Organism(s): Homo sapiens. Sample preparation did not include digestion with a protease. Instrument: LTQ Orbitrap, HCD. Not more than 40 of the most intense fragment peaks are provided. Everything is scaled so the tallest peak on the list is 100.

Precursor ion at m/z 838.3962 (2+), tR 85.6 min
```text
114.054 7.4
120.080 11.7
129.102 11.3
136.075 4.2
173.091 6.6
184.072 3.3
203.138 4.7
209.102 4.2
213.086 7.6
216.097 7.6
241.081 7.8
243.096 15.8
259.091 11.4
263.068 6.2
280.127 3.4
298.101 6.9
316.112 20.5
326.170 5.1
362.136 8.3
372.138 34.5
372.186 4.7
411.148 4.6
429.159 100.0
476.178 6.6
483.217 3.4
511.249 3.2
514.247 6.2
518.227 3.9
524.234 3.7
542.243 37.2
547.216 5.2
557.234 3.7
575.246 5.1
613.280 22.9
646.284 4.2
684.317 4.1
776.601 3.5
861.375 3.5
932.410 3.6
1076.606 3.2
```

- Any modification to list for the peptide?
  Yes. Modification list: acetylation on the N-terminus and oxidation on M11.

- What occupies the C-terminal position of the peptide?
  L/I (leucine or isoleucine).

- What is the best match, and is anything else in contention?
  [+42.0106]-AEEGIAAGGVM[+15.9949]DVNTAL
Probability: 99%

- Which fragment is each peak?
  y2 at 203.138 | b1 at 114.054 | b2 at 243.096 | b3 at 372.138 | b4 at 429.159 | b5 at 542.243 | b6 at 613.280 | b7 at 684.317 | b4-H2O at 411.148 | b5-H2O at 524.234 | a5 at 514.247 | internal TA at 173.091 | internal NT at 216.097 | internal EE-H2O at 241.081 | internal EE at 259.091 | internal M[+15.9949]D at 263.068 | internal EEG-H2O at 298.101 | internal EEG at 316.112 | internal VM[+15.9949]D at 362.136 | internal M[+15.9949]DVN at 476.178

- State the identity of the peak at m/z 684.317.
  m/z 684.317: b7, the first 7 residues (AEEGIAA), charge 1+.

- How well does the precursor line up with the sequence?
  The calculated m/z comes out at 838.3958, for an error of +0.5 ppm.

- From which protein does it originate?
  Small ribosomal subunit protein eS12 (RPS12, P25398), residues 2 to 18.

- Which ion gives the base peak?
  Peak at m/z 429.159, assigned b4: the first 4 residues (AEEG), charge 1+.